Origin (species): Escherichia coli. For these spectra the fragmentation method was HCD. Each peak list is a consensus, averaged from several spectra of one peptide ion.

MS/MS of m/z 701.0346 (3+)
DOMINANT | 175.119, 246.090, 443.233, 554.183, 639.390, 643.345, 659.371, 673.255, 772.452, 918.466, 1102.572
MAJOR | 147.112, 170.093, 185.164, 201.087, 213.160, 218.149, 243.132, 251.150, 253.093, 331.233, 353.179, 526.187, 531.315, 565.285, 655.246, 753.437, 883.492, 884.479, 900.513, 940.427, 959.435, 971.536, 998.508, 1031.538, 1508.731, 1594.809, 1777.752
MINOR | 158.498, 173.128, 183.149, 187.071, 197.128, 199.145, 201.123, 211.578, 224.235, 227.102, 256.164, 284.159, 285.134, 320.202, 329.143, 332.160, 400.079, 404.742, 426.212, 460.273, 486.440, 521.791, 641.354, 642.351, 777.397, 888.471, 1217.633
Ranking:
1. IRQLQNMN[+0.9840]MAQLQAEIAK, 0.99
PTMs: deamidation on N8 | Calculated monoisotopic mass: 2100.0820 Da | Intensity explained: 36% | Protein match: 3-demethoxyubiquinol 3-hydroxylase (ubiF, P75728) | Location: 234-251 | Organism: Escherichia coli | Order not shown by the fragments: I1-L4
Fragment assignments: 147.112 = y1, 201.123 = y2-NH3, 218.149 = y2, 256.164 = b4++, 320.202 = b5++, 329.143 = int(QAE), 331.233 = y3, 460.273 = y4, 531.315 = y5, 639.390 = b5, 641.354 = y6-H2O, 642.351 = y6-NH3, 659.371 = y6, 753.437 = b6, 772.452 = y7, 777.397 = b13-NH3++, 883.492 = y8-NH3, 884.479 = b7, 900.513 = y8, 971.536 = y9, 1102.572 = y10, 1217.633 = y11